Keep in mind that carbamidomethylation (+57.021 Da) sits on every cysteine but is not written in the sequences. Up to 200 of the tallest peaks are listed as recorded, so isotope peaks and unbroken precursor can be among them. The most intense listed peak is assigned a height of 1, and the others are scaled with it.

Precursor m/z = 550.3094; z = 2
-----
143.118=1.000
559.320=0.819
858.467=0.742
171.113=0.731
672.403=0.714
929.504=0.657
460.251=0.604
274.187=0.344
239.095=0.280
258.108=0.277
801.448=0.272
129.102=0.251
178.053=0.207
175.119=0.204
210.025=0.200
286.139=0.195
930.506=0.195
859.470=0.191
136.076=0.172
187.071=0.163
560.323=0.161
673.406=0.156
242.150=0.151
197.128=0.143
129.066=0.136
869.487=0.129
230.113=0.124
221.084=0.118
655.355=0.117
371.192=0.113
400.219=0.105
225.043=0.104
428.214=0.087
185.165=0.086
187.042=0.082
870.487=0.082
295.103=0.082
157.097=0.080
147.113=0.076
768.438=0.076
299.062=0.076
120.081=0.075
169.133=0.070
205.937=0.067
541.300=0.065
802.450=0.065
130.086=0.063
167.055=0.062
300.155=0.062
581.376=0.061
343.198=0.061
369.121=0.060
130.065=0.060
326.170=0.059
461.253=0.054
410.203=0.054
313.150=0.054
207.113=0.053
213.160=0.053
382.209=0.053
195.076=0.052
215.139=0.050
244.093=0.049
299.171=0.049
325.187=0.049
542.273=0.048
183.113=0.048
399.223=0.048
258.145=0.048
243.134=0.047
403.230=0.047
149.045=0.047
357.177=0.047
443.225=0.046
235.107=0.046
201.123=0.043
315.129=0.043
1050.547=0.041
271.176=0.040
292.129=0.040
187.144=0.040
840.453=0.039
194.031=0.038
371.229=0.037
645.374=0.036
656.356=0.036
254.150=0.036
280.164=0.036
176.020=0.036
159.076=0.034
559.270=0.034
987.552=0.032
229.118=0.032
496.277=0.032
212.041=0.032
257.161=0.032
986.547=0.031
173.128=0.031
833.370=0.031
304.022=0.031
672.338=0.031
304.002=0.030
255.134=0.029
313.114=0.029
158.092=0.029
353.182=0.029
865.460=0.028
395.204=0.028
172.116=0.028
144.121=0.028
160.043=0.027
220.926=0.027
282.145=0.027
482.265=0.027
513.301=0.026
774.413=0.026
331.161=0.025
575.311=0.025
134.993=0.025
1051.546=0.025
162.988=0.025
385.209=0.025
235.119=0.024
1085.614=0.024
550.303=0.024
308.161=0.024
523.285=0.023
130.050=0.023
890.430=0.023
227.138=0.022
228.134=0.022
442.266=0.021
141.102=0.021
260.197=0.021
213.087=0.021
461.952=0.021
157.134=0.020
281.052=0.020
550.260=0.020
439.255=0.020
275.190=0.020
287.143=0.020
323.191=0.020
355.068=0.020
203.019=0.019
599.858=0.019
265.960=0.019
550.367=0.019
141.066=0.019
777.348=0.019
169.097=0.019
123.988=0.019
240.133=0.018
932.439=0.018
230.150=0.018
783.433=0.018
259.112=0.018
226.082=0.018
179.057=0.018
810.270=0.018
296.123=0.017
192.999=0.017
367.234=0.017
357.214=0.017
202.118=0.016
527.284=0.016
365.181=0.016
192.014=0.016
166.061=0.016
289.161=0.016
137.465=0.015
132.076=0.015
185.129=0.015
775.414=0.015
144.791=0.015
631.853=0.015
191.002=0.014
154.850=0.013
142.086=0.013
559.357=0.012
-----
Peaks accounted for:
y1+ 175.119
y2+ 274.187
y3+ 403.230
y4+ 460.251
y5+ 559.320
y5++ 280.164
y6+ 672.403
y7+ 801.448
y8+ 858.467
y9+ 929.504
b2+ 171.113
b3+ 242.150
b4+ 299.171
b5+ 428.214
b6+ 541.300
y1-NH3+ 158.092
y2-NH3+ 257.161
y4-NH3+ 443.225
y7-H2O+ 783.433
y8-H2O+ 840.453
b5-H2O+ 410.203
b6-H2O+ 523.285
a2+ 143.118
a4+ 271.176
a5+ 400.219
a6+ 513.301
internal AG 129.066
internal VG-CO 129.102
internal VG 157.097
internal LA-CO 157.134
internal GE-CO 159.076
internal LA 185.129
internal IV-CO 185.165
internal GE 187.071
internal EV-CO 201.123
internal IV 213.160
internal EI-CO 215.139
internal EV 229.118
internal EI 243.134
internal AGE 258.108
internal GEI-H2O 282.145
internal VGE 286.139
internal GEI 300.155
internal LAGE 371.192
internal VGEV 385.209
internal GEIV 399.223
a2+ 13C 144.121
b2+ 13C 172.116
internal AGE 13C 259.112
y2+ 13C 275.190
internal VGE 13C 287.143
y4+ 13C 461.253
y5+ 13C 560.323
y6+ 13C 673.406
y7+ 13C 802.450
y8+ 13C 859.470
y9+ 13C 930.506
Peptide: GLAGEIVGEVR [99%]
Modified residues: none | Formula: C47H82N14O16 | Explained intensity: 64% | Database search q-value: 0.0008 | Protein match: Regulator of microtubule dynamics protein 3 (RMDN3, Q96TC7) | Residues: 117-127 | Protein's organism: Homo sapiens

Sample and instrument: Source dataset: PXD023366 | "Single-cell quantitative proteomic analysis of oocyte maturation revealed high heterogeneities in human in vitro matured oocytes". Organism: Homo sapiens. Sample conditions: material: oocyte (single cell); time: metaphase II; treatment: in vivo maturation. The protease used was trypsin. Note that the data were acquired on Q Exactive HF with HCD fragmentation.